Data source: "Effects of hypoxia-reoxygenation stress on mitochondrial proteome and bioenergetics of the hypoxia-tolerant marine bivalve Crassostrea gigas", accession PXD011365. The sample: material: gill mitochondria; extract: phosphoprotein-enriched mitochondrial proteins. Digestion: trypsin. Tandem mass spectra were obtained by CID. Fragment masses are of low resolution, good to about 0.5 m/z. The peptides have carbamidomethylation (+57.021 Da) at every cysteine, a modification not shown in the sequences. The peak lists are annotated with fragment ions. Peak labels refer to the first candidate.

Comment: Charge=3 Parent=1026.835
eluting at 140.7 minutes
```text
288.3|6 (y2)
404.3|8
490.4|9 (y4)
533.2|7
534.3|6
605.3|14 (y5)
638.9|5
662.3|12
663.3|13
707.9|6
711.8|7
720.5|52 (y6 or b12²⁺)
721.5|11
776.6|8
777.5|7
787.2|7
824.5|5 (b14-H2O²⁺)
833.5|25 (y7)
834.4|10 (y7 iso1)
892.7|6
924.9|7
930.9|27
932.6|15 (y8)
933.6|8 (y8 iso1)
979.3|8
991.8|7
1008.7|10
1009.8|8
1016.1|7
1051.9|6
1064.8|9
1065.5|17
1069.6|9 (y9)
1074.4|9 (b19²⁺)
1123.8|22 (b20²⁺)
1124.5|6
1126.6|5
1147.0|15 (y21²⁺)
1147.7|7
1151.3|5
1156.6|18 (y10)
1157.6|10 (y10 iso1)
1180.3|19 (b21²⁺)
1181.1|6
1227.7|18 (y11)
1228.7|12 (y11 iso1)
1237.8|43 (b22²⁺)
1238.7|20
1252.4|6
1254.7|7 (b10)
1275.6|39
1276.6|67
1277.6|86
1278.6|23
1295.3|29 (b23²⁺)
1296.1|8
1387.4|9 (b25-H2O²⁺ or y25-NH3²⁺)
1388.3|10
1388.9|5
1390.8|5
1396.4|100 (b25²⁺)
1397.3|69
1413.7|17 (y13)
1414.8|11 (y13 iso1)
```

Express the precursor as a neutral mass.
A neutral mass of 3077.483 Da follows from (m/z − 1.00728) × 3.

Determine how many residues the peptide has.
It has 27 residues.

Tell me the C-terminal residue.
Arginine (R)

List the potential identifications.
1. (ac)-MDNQQQPVRDQGLISVASHVLDDSDIR	0.99